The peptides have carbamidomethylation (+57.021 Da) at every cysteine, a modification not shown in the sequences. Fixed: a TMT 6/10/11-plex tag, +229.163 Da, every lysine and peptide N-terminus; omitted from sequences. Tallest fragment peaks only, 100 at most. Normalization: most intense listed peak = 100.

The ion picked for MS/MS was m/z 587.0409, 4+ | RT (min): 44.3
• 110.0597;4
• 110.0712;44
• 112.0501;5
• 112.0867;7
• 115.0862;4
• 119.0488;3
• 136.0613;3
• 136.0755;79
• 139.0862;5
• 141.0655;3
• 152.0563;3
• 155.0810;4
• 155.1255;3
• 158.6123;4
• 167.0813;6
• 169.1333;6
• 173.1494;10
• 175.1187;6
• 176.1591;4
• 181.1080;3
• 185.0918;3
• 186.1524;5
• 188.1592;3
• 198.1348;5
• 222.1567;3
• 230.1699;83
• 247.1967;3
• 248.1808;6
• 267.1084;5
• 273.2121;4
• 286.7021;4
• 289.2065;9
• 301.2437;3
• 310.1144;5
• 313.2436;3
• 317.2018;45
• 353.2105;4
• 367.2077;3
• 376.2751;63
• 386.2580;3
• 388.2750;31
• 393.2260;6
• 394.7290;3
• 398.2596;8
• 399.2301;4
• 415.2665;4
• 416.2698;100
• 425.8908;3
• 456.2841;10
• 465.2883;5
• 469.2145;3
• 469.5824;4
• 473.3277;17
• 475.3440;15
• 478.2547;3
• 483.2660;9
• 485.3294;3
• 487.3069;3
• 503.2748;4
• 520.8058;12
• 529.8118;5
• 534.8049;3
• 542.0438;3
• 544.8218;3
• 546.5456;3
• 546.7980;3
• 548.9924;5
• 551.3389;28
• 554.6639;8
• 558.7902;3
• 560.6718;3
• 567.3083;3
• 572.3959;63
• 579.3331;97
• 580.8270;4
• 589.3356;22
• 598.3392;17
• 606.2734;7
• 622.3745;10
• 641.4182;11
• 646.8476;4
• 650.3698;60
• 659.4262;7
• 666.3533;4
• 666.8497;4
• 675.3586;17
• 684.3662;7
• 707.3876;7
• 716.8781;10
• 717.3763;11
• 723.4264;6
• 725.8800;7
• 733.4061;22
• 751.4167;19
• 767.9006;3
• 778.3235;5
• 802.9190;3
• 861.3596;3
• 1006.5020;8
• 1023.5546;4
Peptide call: SVYATM(ox)GDHENRS(ph)PVK (0.99)
Monoisotopic mass: 2344.1288 Da
Backbone bonds with an ion: 8 of 15
Protein match: Msx2-interacting protein (SPEN, Q96T58)
Position in protein: 1906-1921
Taxon: Homo sapiens
Observed mass: 2344.134 Da
Order not shown by the fragments: M6-S13
Interpreted peaks:
immonium H	110.07
immonium R-NH3	112.09
immonium Y	136.08
cleaved tag	230.17
HE internal	267.11
y3²⁺	286.70
a1	289.21
GDH internal	310.11
b1	317.20
y1	376.28
a2	388.28
b2-H2O	398.26
b2	416.27
y6-H3PO4²⁺	456.28
y2	475.34
y7-H3PO4²⁺	520.81
a3	551.34
y3	572.40
b3	579.33
y8-H3PO4²⁺	589.34
a4	622.37
y4-H3PO4	641.42
y9-H3PO4²⁺	646.85
b4	650.37
y10-H3PO4²⁺	675.36
a5	723.43
b5-H2O	733.41
b5	751.42
b8-CH4SO	1006.50

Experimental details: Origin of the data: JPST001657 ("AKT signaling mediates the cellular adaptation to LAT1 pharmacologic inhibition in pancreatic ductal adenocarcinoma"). The origin of the sample is Homo sapiens. The enzyme used for digestion was trypsin. Instrument | Q Exactive.